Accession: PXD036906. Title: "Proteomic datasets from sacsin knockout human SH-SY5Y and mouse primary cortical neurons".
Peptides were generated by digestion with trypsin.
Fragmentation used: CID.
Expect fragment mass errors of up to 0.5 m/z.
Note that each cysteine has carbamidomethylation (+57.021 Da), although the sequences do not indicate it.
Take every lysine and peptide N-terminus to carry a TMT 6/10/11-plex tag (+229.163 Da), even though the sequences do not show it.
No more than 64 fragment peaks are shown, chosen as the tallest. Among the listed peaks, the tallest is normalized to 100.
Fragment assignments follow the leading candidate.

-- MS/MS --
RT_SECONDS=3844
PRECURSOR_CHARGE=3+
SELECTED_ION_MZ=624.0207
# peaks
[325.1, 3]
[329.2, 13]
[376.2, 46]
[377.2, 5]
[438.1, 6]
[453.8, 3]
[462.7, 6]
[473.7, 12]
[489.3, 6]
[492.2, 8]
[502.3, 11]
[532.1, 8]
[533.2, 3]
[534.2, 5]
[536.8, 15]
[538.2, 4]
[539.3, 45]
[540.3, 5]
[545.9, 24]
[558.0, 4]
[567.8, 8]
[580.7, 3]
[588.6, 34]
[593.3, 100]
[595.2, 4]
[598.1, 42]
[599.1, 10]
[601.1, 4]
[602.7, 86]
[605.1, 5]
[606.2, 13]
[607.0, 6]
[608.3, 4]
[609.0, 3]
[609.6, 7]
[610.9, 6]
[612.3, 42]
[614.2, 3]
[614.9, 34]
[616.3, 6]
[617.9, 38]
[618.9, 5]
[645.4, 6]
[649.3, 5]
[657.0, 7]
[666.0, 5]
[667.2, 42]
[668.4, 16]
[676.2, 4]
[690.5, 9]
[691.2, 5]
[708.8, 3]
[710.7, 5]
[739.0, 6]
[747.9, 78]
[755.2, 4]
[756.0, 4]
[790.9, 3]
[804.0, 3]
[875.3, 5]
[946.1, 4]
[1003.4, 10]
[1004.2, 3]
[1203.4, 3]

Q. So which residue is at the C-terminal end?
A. That is lysine (K).

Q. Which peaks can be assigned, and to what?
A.
376.2  y1 +K
539.3  y2 +Y
667.2  y3 +Q
329.2  b1 +V
875.3  b7
438.1  b7++
473.7  b8++ +A
1003.4  b9 +G
502.3  b9++
545.9  b10++ +S
602.7  b11++ +L
747.9  b13++ +QY
649.3  y3-H2O
536.8  b10-H2O++
593.3  b11-H2O++
617.9  prec-H2O+++
377.2  y1 M+1
540.3  y2 M+1
668.4  y3 M+1
1004.2  b9 M+1

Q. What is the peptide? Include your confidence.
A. VPGSSFAAGSLQYK
Assignment confidence: confident
Other possibilities: none in contention